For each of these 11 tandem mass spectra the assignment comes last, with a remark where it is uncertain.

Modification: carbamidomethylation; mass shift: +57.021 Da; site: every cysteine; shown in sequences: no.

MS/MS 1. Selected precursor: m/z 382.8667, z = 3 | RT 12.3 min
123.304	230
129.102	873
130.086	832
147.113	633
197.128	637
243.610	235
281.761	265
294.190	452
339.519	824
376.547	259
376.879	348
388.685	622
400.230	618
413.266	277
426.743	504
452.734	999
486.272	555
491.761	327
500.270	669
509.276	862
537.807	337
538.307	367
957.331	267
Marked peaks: nothing assigned
Sequences that fit: not identified
Precursor neutral mass: 1145.578 Da

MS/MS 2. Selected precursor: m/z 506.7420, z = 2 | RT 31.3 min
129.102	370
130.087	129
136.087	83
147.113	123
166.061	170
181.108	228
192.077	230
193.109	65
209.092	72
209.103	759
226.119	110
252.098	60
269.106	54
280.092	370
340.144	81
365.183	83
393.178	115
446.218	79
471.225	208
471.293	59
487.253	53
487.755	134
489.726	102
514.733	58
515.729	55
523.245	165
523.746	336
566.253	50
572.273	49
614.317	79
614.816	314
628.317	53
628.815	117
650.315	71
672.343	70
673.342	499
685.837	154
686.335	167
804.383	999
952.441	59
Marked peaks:
804.383  y5
209.103  b2
673.342  y4
129.102  y1-H2O
181.108  a2
471.225  y6++
130.087  y1-NH3
147.113  y1
340.144  b3
269.106  int(HM)
Sequences that fit:
1. AHMK[+114.0429]HM[+15.9949]K 0.55
Precursor neutral mass: 1011.469 Da

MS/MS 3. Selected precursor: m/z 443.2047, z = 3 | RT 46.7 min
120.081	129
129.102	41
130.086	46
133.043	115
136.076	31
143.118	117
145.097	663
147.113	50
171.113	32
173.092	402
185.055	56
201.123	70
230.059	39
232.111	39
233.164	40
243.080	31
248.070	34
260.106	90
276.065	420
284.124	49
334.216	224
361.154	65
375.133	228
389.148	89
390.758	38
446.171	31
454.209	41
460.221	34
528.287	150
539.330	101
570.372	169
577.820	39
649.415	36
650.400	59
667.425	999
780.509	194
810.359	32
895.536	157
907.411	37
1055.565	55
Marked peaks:
120.081  imm F
133.043  imm C(cam)
147.113  y1
130.086  y1-NH3
129.102  y1-H2O
454.209  y7++
233.164  a2
907.411  y7
810.359  y6
Sequences that fit:
1. FLCPDCMRTK 0.70
Precursor neutral mass: 1326.592 Da

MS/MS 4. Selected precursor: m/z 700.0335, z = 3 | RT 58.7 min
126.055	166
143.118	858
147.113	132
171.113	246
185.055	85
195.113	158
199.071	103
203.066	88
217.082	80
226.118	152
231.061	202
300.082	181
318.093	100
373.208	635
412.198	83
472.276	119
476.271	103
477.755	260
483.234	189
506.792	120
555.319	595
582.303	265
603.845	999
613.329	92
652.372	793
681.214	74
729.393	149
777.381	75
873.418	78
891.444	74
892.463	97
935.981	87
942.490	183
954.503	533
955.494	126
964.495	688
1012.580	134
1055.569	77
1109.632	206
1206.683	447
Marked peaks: nothing assigned
Sequences that fit: no peptide assigned
Precursor neutral mass: 2097.079 Da

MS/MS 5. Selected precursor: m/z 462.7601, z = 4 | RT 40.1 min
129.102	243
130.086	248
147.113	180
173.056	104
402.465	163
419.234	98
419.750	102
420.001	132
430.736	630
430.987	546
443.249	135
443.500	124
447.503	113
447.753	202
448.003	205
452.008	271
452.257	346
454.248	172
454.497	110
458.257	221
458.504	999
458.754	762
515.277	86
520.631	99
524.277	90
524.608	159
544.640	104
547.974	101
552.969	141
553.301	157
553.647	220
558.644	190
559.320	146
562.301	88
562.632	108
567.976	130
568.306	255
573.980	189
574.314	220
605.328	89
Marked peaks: nothing assigned
Sequences that fit: unidentified
Precursor neutral mass: 1847.011 Da

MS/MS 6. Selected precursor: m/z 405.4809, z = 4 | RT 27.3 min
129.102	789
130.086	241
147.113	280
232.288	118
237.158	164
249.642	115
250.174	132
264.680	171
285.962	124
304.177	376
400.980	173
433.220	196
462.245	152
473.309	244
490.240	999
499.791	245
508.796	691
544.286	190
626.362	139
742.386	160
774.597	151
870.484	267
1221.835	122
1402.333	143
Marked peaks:
490.240  b4
129.102  y1-H2O
508.796  y9++
304.177  b2
147.113  y1
499.791  y9-H2O++
473.309  y4
130.086  y1-NH3
433.220  b3
400.980  precursor-H2O++++
237.158  y4++
462.245  a4
Sequences that fit:
1. RFEGLTQRGTPTKK 0.90
Chemical formula: C70H119N23O21
Organism: Trichoplusia ni
Precursor neutral mass: 1617.894 Da

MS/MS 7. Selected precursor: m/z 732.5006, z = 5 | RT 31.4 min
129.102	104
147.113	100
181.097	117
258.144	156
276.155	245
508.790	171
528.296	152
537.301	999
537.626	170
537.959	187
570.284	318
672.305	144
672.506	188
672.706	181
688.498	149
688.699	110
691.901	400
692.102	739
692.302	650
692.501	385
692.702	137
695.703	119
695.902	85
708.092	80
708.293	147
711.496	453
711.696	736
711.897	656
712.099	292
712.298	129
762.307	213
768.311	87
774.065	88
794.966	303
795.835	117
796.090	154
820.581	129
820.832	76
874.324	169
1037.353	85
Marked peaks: nothing assigned
Sequences that fit: no confident match
Precursor neutral mass: 3657.467 Da

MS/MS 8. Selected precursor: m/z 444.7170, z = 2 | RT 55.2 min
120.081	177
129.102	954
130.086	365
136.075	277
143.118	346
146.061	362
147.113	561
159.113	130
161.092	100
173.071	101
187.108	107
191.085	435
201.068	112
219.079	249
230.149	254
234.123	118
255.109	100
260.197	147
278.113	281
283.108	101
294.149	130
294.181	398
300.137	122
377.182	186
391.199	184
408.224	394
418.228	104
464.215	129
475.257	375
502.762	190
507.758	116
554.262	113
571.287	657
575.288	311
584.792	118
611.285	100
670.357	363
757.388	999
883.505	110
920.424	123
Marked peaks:
757.388  y6
129.102  y1-H2O
571.287  y4
147.113  y1
191.085  a2
294.181  y2
408.224  y3
130.086  y1-NH3
670.357  y5
278.113  int(YN)
136.075  imm Y
219.079  b2
377.182  int(VYN)
391.199  y3-NH3
120.081  imm F
159.113  int(SV-CO)
464.215  int(SVYN)
300.137  b3-H2O
554.262  y4-NH3
201.068  b2-H2O
187.108  int(SV)
Sequences that fit:
1. MSVYNFK 0.99
Chemical formula: C41H61N9O11S
Organism: Trichoplusia ni
Precursor neutral mass: 887.419 Da

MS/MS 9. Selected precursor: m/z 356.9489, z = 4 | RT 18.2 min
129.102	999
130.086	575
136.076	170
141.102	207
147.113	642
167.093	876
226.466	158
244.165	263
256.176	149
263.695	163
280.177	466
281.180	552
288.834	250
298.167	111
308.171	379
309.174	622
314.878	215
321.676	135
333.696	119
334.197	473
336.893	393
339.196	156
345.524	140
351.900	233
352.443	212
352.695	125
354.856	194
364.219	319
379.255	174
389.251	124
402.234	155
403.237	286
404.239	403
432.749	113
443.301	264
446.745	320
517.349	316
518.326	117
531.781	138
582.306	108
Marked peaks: nothing assigned
Sequences that fit: none found
Precursor neutral mass: 1423.766 Da

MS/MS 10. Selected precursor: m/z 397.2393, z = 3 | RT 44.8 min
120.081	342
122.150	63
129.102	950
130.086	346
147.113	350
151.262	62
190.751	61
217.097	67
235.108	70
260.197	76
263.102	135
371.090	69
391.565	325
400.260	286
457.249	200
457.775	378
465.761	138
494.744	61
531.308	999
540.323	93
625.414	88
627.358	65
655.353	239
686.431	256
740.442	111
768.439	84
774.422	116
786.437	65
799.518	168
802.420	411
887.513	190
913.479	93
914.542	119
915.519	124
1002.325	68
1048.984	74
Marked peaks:
531.308  y9++
129.102  y1-H2O
457.775  y8++
147.113  y1
130.086  y1-NH3
120.081  imm F
391.565  precursor-NH3+++
400.260  y7++
686.431  y6
457.249  b8-NH3++
799.518  y7
465.761  b8++
263.102  int(FD)
914.542  y8
260.197  y2
235.108  int(FD-CO)
Sequences that fit:
1. KFDIARAQIK 0.98
Chemical formula: C54H92N16O14
Organism: Trichoplusia ni
Precursor neutral mass: 1188.696 Da

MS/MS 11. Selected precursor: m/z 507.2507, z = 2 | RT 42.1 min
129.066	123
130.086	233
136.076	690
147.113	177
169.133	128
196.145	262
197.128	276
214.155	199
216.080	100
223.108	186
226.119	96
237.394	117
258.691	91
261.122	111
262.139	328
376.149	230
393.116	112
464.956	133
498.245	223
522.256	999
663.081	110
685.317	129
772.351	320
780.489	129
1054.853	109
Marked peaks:
522.256  y4
136.076  imm Y
262.139  y2
772.351  y6
130.086  y1-NH3
376.149  int(PYD)
498.245  precursor-H2O++
214.155  a2
147.113  y1
685.317  y5
261.122  int(YP)
Sequences that fit:
1. QISYPYDK 0.95
Chemical formula: C47H68N10O15
Organism: Trichoplusia ni
Precursor neutral mass: 1012.487 Da

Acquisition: This one is from Trichoplusia ni. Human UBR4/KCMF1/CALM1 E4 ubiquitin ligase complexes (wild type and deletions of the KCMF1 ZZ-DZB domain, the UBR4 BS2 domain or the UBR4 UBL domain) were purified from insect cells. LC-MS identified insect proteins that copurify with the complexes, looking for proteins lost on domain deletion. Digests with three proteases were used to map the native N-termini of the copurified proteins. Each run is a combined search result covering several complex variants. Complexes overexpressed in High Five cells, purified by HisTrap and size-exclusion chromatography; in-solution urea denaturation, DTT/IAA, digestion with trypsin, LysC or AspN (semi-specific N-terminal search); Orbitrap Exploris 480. Digestion of the proteins employed trypsin. The instrument in this experiment was Orbitrap Exploris 480; ions were fragmented by HCD.